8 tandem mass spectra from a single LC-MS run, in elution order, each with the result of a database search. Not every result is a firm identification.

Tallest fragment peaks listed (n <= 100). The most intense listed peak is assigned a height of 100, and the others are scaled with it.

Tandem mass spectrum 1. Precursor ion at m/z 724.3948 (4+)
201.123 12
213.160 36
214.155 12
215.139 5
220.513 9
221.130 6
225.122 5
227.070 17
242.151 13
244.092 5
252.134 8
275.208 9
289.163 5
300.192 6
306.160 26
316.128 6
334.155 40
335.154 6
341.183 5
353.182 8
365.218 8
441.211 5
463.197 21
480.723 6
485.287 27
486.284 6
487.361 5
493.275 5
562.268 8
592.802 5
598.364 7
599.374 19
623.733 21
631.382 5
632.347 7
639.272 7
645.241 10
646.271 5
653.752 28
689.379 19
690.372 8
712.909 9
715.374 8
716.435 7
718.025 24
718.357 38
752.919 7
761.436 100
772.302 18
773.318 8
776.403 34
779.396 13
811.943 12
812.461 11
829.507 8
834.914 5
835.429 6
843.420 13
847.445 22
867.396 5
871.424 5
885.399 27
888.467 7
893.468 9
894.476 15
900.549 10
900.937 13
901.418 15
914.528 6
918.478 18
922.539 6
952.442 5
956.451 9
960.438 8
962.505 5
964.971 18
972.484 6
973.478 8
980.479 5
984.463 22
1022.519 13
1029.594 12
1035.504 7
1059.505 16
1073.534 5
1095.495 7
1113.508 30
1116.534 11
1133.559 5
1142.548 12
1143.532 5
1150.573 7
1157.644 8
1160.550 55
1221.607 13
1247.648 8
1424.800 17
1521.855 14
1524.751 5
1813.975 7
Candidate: VISTTDAERQAVTPPGLQEAINDLVKK selected as M+1
Confidence in the match: 0.85
Elemental formula: C125H213N35O43
Explained intensity: 23%
From protein: Phosphoacetylglucosamine mutase (PGM3, O95394)
Observed mass: 2893.550 Da (M+1 peak)
Explained peaks: 213.16 = b2, 252.13 = int. PPG, 275.21 = y2, 300.19 = b3, 353.18 = int. TPPG, 365.22 = int. PPGL, 487.36 = y4, 493.28 = int. PPGLQ, 712.91 = y13²⁺, 716.44 = y6, 752.92 = y14-NH3²⁺, 761.44 = y14²⁺, 829.51 = y7, 894.48 = y25³⁺, 900.55 = y8, 1029.59 = y9, 1157.64 = y10, 1424.80 = y13, 1521.86 = y14

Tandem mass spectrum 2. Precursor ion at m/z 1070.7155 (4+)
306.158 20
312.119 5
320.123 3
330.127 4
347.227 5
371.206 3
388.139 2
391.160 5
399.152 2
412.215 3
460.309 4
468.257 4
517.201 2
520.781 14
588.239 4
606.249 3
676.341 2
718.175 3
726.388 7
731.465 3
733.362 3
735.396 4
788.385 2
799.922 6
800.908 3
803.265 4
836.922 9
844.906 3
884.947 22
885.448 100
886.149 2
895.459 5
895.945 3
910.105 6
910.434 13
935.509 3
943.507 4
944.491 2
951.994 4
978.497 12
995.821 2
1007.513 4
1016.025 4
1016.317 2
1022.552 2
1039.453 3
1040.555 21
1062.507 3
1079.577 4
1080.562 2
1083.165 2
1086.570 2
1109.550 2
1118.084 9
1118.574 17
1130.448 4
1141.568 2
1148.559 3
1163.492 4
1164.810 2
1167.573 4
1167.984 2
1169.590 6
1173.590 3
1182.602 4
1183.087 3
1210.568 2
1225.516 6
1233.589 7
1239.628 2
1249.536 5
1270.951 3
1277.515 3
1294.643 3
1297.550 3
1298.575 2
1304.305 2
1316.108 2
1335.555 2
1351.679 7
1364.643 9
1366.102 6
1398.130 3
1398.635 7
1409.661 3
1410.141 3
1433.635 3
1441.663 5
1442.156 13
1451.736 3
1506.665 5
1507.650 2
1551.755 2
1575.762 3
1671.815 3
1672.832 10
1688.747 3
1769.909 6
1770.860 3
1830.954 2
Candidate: AGFDGSAWDEEEEEPPDHQYYNDFPGKEPPLGGVVDMR
Confidence in the match: 0.90
Elemental formula: C189H263N47O66S
Explained intensity: 26%
From protein: SHC-transforming protein 1 (SHC1, P29353)
Observed mass: 4278.833 Da
Explained peaks: 306.16 = y2, 320.12 = int. GFD, 391.16 = b4, 412.22 = int. PGKE, 517.20 = b6-H2O, 520.78 = y10²⁺, 588.24 = b7-H2O, 606.25 = b7, 676.34 = y6, 726.39 = y14²⁺, 733.36 = y7, 799.92 = y15²⁺, 910.11 = y24³⁺, 910.43 = y24³⁺ M+1, 943.51 = y9, 1022.55 = y10-H2O, 1040.56 = y10, 1141.57 = y20²⁺, 1163.49 = y30³⁺, 1169.59 = y11, 1225.52 = y31³⁺, 1316.11 = y23²⁺, 1335.56 = y35³⁺, 1364.64 = y24²⁺

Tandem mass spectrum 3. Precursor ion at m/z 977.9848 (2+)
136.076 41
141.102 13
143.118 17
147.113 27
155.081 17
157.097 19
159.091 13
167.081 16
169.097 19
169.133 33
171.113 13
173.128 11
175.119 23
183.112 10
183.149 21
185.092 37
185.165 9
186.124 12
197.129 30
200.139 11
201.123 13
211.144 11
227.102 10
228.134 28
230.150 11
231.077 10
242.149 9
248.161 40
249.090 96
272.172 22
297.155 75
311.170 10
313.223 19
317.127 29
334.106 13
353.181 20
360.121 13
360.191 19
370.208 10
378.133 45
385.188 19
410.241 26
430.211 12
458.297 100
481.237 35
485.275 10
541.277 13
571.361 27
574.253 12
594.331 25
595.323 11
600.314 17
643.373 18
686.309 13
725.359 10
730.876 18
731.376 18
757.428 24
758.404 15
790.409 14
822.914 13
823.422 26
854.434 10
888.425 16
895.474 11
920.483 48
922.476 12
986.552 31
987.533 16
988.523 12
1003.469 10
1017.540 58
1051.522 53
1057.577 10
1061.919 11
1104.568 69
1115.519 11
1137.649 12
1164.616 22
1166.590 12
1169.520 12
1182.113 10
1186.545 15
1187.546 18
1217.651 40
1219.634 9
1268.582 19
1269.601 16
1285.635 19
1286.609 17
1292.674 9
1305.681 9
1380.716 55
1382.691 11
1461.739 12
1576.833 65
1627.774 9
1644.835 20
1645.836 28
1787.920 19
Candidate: M[Oxidation]TEPVYLSPSFDSVLPR selected as M+1
Confidence in the match: 0.99
Elemental formula: C88H136N20O28S
Explained intensity: 32%
From protein: tRNA (cytosine(72)-C(5))-methyltransferase NSUN6 (NSUN6, Q8TEA1)
Observed mass: 1953.955 Da (M+1 peak)
Explained peaks: 136.08 = Y immonium, 175.12 = y1, 185.09 = b2-CH4SO, 231.08 = b2-H2O, 249.09 = b2, 272.17 = y2, 360.12 = b3-H2O, 360.19 = int. PVY, 378.13 = b3, 571.36 = y5, 574.25 = b5, 920.48 = y8, 1017.54 = y9, 1104.57 = y10, 1217.65 = y11, 1268.58 = b11, 1380.72 = y12, 1576.83 = y14

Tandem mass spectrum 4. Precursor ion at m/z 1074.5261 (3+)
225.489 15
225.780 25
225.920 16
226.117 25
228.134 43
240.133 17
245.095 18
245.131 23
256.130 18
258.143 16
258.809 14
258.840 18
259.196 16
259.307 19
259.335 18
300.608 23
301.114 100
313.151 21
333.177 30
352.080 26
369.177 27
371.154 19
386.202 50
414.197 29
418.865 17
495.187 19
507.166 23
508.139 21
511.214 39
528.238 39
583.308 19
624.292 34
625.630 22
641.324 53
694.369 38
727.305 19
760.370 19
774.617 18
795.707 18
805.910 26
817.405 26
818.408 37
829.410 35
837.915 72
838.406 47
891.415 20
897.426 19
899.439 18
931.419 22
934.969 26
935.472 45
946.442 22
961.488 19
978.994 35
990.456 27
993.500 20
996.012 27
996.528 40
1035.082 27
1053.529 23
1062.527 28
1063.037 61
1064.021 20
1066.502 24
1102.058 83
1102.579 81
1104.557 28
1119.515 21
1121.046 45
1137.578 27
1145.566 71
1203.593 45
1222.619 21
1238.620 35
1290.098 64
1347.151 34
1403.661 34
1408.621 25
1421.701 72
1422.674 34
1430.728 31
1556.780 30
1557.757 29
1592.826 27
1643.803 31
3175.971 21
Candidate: GENINICWSPDGQTIAVGNKDDVVTFIDAK selected as M+2
Confidence in the match: 0.90
Elemental formula: C140H219N37O48S
Explained intensity: 34%
From protein: THO complex subunit 3 (THOC3, Q96J01)
Observed mass: 3220.556 Da (M+2 peak)
Explained peaks: 228.13 = int. AVG, 301.11 = b3, 333.18 = y3, 386.20 = a4, 414.20 = b4, 511.21 = b5-NH3, 528.24 = b5, 624.29 = b6-NH3, 641.32 = b6, 694.37 = y6, 727.31 = b7-NH3, 996.01 = y19²⁺, 1053.53 = y20²⁺, 1102.06 = y21²⁺, 1104.56 = y10-H2O, 1145.57 = y22²⁺, 1238.62 = y23²⁺, 1290.10 = y24²⁺, 1403.66 = y26²⁺, 1421.70 = y13

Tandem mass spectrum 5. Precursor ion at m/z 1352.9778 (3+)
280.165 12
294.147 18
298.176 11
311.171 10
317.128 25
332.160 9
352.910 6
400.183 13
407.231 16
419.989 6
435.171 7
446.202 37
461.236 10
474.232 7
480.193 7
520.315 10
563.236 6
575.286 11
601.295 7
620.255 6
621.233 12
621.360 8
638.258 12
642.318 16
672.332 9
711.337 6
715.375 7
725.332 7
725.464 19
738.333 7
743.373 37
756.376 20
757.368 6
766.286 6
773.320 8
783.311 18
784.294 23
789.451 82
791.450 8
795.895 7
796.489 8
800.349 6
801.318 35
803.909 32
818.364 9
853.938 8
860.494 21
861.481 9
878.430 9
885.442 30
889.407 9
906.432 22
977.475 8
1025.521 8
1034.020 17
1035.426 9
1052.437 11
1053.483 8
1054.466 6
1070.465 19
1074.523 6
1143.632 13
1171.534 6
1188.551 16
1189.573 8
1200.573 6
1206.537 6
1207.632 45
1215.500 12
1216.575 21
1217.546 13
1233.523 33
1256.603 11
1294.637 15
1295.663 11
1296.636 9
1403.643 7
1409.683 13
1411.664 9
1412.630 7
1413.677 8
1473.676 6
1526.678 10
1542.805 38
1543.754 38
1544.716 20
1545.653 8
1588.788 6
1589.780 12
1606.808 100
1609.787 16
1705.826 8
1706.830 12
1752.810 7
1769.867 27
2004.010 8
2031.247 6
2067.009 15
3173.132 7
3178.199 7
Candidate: NMAYTGYPTAYPAAAPAYNPSLYPTNSPSYAPATLLM[Oxidation]K selected as M+2
Confidence in the match: 0.80
Other possibilities: NMAYTGYPTAYPAAAPAYN[Deamidated]PSLYPTNSPSYAPATLLM[Oxidation]K selected as M+1, 0.10
The extra dalton could be deamidation or an isotope peak.
Observed mass: 4055.912 Da (M+2 peak)
Explained peaks (top candidate): 280.17 = int. PSL-H2O, 294.15 = y2, 298.18 = int. PSL, 311.17 = int. PAAA, 317.13 = b3, 332.16 = int. AYP, 400.18 = int. PTNS, 407.23 = y3, 446.20 = int. PAYN, 461.24 = int. PSLY, 480.19 = b4, 520.32 = y4, 563.24 = b5-H2O, 601.30 = int. PTAYPA, 620.26 = b6-H2O, 621.23 = b6-NH3, 621.36 = y5, 638.26 = b6, 783.31 = b7-H2O, 784.29 = b7-NH3, 789.45 = y7, 796.49 = y8-CH4SO, 801.32 = b7, 803.91 = y15²⁺, 860.49 = y8, 885.44 = y16²⁺, 1025.52 = y19-NH3²⁺, 1034.02 = y19²⁺, 1052.44 = b10-H2O, 1070.47 = b10, 1143.63 = y11-CH4SO, 1207.63 = y11, 1215.50 = b11-H2O, 1233.52 = b11, 1256.60 = y23²⁺, 1526.68 = b15-NH3, 1542.81 = y15-CH4SO, 1588.79 = y15-H2O, 1589.78 = y15-NH3, 1606.81 = y15, 1769.87 = y16, 2067.01 = y19

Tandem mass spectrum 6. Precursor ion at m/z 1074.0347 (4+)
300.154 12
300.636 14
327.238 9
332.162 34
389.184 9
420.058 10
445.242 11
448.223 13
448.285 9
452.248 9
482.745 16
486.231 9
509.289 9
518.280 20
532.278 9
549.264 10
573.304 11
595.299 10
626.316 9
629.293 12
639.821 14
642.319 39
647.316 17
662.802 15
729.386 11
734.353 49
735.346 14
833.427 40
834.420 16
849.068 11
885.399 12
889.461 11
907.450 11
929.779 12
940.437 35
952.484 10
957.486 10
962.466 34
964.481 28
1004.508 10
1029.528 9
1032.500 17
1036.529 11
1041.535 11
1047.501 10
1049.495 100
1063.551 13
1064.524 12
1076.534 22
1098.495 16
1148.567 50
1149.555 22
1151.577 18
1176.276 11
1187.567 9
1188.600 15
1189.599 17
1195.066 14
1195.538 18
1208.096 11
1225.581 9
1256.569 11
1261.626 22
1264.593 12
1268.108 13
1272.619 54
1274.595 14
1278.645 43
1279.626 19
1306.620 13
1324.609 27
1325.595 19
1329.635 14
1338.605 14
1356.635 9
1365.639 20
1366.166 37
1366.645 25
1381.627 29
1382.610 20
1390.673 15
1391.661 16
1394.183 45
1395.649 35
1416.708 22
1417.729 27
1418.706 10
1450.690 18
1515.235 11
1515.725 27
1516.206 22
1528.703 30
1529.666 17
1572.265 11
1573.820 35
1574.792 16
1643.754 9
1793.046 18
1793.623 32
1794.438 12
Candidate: VAALPKQEVIQEEEEIIHEDNEWGIELVSEVSEEELK selected as M+3
Confidence in the match: 0.85
Elemental formula: C188H297N45O69
Explained intensity: 30%
From protein: Ubiquitin-like modifier-activating enzyme 5 (UBA5, Q9GZZ9)
Observed mass: 4292.110 Da (M+3 peak)
Explained peaks: 300.15 = int. GIE, 486.23 = int. EWGI, 518.28 = y4, 647.32 = y5, 729.39 = b19³⁺, 734.35 = y6, 833.43 = y7, 929.78 = b24³⁺, 962.47 = y8, 1049.50 = y9, 1148.57 = y10, 1208.10 = b21²⁺, 1272.62 = b22²⁺, 1356.64 = b23-H2O²⁺, 1365.64 = b23²⁺, 1390.67 = y12, 1394.18 = b24²⁺, 1450.69 = b25²⁺, 1515.24 = b26²⁺, 1515.73 = b26²⁺ M+1

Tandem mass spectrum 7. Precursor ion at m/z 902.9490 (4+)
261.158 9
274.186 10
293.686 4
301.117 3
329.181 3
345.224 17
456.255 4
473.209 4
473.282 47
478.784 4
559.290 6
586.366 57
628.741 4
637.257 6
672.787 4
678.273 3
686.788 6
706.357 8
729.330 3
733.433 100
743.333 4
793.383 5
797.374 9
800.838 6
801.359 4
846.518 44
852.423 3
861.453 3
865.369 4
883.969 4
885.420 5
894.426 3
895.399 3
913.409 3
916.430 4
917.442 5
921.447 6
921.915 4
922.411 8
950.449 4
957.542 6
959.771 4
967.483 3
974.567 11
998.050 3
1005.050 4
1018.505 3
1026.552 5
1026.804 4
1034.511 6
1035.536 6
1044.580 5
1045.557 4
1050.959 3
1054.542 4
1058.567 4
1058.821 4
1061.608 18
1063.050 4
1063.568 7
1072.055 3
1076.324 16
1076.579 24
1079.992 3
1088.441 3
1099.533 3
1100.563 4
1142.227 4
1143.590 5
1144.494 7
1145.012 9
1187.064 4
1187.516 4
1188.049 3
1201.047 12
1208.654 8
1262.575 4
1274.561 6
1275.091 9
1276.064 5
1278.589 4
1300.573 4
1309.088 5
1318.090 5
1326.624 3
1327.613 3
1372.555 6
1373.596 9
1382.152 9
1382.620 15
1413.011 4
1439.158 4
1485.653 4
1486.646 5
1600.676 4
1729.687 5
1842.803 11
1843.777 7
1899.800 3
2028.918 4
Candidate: NADCS[Dehydrated]SGP[Oxidation]GQRVCVIDEIGKMELFSQLFIQAVR
Confidence in the match: 0.40
Observed mass: 3607.767 Da
Explained peaks: 261.16 = int. LF, 274.19 = y2, 293.69 = y5²⁺, 301.12 = b3, 329.18 = int. SQL, 345.22 = y3, 456.26 = y4-NH3, 473.28 = y4, 586.37 = y5, 628.74 = b13-NH3²⁺, 637.26 = b13²⁺, 678.27 = b14-NH3²⁺, 686.79 = b14²⁺, 733.43 = y6, 743.33 = b15²⁺, 800.84 = b16²⁺, 846.52 = y7, 865.37 = b17²⁺, 883.97 = y15²⁺, 913.41 = b18-NH3²⁺, 921.92 = b18²⁺, 922.41 = b18²⁺ M+1, 957.54 = y8-NH3, 974.57 = y8, 1005.05 = y17²⁺, 1044.58 = y9-NH3, 1061.61 = y9, 1079.99 = b21²⁺, 1144.49 = b22²⁺, 1201.05 = b23²⁺, 1274.56 = b24²⁺, 1309.09 = b25-H2O²⁺, 1318.09 = b25²⁺, 1372.56 = b14, 1373.60 = b26-NH3²⁺, 1382.15 = b26²⁺, 1485.65 = b15, 1486.65 = b15 M+1, 1600.68 = b16, 1842.80 = b18, 1899.80 = b19

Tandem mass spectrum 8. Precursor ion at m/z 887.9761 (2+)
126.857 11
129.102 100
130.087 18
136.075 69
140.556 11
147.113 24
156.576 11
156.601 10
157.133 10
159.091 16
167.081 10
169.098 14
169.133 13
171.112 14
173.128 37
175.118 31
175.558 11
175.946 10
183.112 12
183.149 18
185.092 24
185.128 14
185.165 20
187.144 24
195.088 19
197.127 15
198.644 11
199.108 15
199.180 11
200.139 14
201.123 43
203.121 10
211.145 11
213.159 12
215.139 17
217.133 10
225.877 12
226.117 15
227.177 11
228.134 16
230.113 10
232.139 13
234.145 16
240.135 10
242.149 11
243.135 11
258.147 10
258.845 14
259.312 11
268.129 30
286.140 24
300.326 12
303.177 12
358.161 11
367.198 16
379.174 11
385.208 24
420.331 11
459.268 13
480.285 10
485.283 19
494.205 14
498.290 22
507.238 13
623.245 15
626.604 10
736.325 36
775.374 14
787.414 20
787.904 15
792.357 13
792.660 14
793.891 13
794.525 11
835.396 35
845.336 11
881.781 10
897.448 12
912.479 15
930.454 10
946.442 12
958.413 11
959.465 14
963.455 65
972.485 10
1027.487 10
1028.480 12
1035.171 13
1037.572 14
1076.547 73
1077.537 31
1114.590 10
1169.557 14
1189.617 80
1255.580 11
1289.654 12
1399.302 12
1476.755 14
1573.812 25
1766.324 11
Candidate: VTPSTVLLQVLEDTCR selected as M+1
Confidence in the match: 0.99
Elemental formula: C76H132N20O26S
Explained intensity: 35%
From protein: Tether containing UBX domain for GLUT4 (ASPSCR1, Q9BZE9)
Observed mass: 1773.938 Da (M+1 peak)
Explained peaks: 173.13 = a2, 175.12 = y1, 183.11 = b2-H2O, 201.12 = b2, 268.13 = int. TPS-H2O, 286.14 = int. TPS, 358.16 = int. LED, 367.20 = b4-H2O, 379.17 = y3, 385.21 = b4, 494.21 = y4, 498.29 = int. PSTVL, 623.25 = y5, 736.33 = y6, 787.41 = y14²⁺, 835.40 = y7, 963.46 = y8, 1076.55 = y9, 1189.62 = y10, 1476.76 = y13, 1573.81 = y14

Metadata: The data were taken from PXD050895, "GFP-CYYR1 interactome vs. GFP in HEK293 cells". The biological material was derived from Homo sapiens. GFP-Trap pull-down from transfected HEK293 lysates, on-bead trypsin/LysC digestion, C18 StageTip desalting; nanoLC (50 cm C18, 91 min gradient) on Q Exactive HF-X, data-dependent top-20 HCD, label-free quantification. Recorded for this sample: strain: HEK293; material: cell lysate; extract: GFP-Trap affinity pull-down. Protease for the digest: trypsin. Spectra were recorded on Q Exactive HF-X using HCD fragmentation.